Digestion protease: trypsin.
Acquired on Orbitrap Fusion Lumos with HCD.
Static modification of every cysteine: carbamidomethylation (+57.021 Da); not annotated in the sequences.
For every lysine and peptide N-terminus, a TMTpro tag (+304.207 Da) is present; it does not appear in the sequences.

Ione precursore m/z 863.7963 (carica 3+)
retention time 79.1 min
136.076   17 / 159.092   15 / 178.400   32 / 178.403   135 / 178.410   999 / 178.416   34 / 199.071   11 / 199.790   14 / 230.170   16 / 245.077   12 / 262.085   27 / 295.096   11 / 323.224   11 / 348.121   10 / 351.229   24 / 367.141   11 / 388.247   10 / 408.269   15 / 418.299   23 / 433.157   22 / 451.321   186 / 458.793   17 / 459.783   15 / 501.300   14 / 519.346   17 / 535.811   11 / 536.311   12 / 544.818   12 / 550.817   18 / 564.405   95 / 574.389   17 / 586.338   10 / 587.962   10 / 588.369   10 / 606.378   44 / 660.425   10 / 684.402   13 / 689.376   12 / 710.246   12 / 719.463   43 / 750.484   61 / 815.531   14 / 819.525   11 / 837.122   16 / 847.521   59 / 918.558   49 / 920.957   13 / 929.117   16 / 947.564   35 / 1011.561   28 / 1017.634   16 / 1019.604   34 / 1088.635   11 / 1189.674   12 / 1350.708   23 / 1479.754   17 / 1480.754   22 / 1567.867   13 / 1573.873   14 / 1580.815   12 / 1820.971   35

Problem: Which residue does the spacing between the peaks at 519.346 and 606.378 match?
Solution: The match is serine (S): gap 87.032, residue mass 87.032.

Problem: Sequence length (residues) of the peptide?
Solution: Peptide length = 17 residues.

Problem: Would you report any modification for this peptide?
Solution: Yes, this peptide carries oxidation on M14.

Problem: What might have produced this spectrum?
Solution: TLSLQATSEDEVNM(ox)WIK
ID confidence: 0.99
Not ruled out: none

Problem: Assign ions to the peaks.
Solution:
451.321 y(1)
564.405 y(2)
750.484 y(3)
1011.561 y(5)
519.346 b(2)
606.378 b(3)
719.463 b(4)
847.521 b(5)
918.558 b(6)
1019.604 b(7)
1350.708 b(10)
1479.754 b(11)
947.564 y(5)-CH4SO
588.369 b(3)-H2O
1088.635 b(8)-H2O
819.525 a(5)
433.157 TSED internal
159.092 W immonium
1480.754 b(11) 13C

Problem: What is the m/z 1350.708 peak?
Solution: m/z 1350.708 is due to b(10), that is, the first 10 residues (TLSLQATSED), charge 1+.